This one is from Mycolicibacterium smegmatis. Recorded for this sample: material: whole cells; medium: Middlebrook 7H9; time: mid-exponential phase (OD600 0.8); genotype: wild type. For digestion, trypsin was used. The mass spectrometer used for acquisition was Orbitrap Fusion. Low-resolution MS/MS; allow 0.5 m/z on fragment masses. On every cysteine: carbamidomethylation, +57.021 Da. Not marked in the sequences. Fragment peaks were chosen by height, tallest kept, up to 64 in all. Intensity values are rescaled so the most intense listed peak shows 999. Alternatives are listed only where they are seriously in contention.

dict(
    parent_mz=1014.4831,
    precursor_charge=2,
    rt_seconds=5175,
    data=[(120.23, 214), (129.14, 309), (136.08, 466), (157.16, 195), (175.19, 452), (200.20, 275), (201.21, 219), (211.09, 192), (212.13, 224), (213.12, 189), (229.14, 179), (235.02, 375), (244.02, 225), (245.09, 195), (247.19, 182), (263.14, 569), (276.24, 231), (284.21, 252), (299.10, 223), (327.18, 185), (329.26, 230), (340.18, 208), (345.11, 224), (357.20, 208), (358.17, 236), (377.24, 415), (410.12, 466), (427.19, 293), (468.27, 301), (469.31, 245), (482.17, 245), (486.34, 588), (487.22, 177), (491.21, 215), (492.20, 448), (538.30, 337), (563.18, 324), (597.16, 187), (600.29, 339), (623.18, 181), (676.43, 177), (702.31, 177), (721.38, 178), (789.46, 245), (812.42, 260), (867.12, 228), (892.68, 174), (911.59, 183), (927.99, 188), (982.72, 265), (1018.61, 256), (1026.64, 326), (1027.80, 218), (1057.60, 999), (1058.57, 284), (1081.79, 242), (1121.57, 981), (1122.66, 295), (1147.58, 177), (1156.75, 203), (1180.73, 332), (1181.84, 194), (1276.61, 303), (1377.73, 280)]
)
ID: M[Oxidation]DFQLTEEQTLLADTTR (prob. 99%)
Chemical formula: C85H138N22O33S; Bonds covered: 14 of 16; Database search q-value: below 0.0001; From protein: Acyl-CoA dehydrogenase domain protein (MSMEG_6512, A0R6D7); Taxon: Mycolicibacterium smegmatis; Measured neutral mass: 2026.952 Da; Order not shown by the fragments: M1-D2, Q9-T10
Marked peaks:
263.14,b2
410.12,b3
175.19,y1
492.20,y4
377.24,y3
235.02,a2
538.30,b4
563.18,y5
1276.61,y11
1377.73,y12
1018.61,y9
789.46,y7
276.24,y2
120.23,imm. F
157.16,y1-H2O
1147.58,y10
676.43,y6